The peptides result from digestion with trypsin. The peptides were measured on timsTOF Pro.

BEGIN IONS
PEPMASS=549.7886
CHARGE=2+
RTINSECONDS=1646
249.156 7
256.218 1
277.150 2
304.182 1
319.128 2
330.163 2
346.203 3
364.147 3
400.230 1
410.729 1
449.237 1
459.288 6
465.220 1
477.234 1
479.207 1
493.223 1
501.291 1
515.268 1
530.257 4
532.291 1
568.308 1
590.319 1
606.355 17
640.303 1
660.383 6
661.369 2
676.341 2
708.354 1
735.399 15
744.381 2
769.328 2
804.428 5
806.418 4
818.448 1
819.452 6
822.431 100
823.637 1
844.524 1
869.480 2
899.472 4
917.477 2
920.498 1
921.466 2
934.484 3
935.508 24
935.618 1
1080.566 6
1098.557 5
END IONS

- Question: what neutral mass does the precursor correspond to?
  A neutral mass of 1097.563 Da follows from (m/z − 1.00728) × 2.

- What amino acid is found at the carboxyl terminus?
  Lysine, K.

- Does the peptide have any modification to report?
  None to report.

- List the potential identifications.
  #1 YLSEFLAQK | 0.99

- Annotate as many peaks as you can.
  m/z 249.156: a2
m/z 277.150: b2
m/z 330.163: LSE internal
m/z 346.203: y3
m/z 364.147: SEF internal
m/z 459.288: y4
m/z 493.223: b4
m/z 606.355: y5
m/z 640.303: b5
m/z 735.399: y6
m/z 804.428: y7-H2O
m/z 806.418: b7-H2O
m/z 822.431: y7
m/z 935.508: y8